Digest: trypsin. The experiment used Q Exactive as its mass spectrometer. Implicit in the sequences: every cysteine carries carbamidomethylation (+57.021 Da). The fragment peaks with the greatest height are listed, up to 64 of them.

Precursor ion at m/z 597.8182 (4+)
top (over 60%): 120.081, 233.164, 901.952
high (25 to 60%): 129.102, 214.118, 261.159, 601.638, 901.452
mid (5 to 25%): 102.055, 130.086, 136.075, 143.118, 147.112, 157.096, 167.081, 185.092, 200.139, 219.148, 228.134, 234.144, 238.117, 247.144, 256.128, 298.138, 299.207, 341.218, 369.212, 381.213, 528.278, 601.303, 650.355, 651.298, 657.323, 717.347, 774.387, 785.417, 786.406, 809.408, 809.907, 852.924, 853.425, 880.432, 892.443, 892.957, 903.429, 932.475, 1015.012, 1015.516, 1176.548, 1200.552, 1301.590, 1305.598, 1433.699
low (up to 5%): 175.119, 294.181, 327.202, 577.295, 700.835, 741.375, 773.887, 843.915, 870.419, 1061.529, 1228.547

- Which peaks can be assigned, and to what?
  147.112  y1
234.144  y2
381.213  y3
528.278  y4
657.323  y5
785.417  y6
932.475  y7
1061.529  y8
1176.548  y9
1305.598  y10
1433.699  y11
717.347  y11 2+
773.887  y12 2+
809.408  y13 2+
852.924  y14 2+
901.452  y15 2+
601.303  y15 3+
1015.012  y18 2+
261.159  b2
129.102  y1-H2O
130.086  y1-NH3
256.128  y4-NH3 2+
843.915  y14-H2O 2+
892.443  y15-H2O 2+
233.164  a2
157.096  int VG
167.081  int PS-H2O
185.092  int PS
214.118  int VGG
219.148  int FV-CO
228.134  int GGL
247.144  int FV
327.202  int VGGL
369.212  int LPSA
102.055  E immonium
120.081  F immonium
601.638  y15 3+ isotope
774.387  y12 2+ isotope
809.907  y13 2+ isotope
853.425  y14 2+ isotope
901.952  y15 2+ isotope
1015.516  y18 2+ isotope

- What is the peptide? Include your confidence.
  IFVGGLPSALKEDEFKEFFSK
Match confidence: 0.99
Not ruled out: n/a

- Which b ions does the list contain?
  b2.

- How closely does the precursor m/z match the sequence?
  Using the theoretical m/z of 597.8176, one obtains an error of +1.0 ppm.

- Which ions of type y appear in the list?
  y1, y2, y3, y4, y5, y6, y7, y8, y9, y10, y11, y12, y13, y14, y15 and y18.

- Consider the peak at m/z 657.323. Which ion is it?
  m/z 657.323 is y5: the last 5 residues (EFFSK), charge 1+.